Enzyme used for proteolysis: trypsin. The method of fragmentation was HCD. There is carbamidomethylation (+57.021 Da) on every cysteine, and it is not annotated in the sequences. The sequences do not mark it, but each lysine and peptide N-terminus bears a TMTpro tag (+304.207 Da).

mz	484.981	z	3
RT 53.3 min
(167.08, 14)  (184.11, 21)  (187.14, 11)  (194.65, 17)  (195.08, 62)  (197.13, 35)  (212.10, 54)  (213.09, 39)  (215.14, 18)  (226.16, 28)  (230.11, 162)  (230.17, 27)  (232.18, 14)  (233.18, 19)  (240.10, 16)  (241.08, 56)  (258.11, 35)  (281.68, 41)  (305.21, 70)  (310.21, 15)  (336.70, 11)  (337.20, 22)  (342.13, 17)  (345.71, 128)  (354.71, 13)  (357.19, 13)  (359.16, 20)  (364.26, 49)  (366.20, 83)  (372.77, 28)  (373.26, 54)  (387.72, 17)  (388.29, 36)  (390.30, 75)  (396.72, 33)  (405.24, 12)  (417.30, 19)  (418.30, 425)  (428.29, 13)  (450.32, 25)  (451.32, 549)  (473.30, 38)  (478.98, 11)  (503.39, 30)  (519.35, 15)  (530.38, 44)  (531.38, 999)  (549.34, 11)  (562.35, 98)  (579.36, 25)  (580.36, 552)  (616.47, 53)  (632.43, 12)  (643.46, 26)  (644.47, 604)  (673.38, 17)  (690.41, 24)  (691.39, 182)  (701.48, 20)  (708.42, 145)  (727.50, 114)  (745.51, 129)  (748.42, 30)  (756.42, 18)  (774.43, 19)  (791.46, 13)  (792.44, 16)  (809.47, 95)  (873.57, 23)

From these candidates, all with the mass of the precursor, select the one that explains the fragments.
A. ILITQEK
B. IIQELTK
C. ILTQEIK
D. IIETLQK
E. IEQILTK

Pick A, ILITQEK.

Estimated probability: 99%
Peaks accounted for:
187.14	IT-CO internal
197.13	IT-H2O internal
212.10	TQ-H2O internal
215.14	IT internal
226.16	y1(2+)
230.11	TQ internal
240.10	QE-H2O internal
258.11	QE internal
281.68	y2-H2O(2+)
305.21	whole tag
345.71	y3-H2O(2+)
354.71	y3(2+)
359.16	TQE internal
390.30	a1
396.72	y4-NH3(2+)
405.24	y4(2+)
418.30	b1
451.32	y1
478.98	parent-H2O(3+)
503.39	a2
531.38	b2
562.35	y2-H2O
580.36	y2
616.47	a3
644.47	b3
690.41	y3-H2O
691.39	y3-NH3
708.42	y3
727.50	b4-H2O
745.51	b4
791.46	y4-H2O
792.44	y4-NH3
809.47	y4
873.57	b5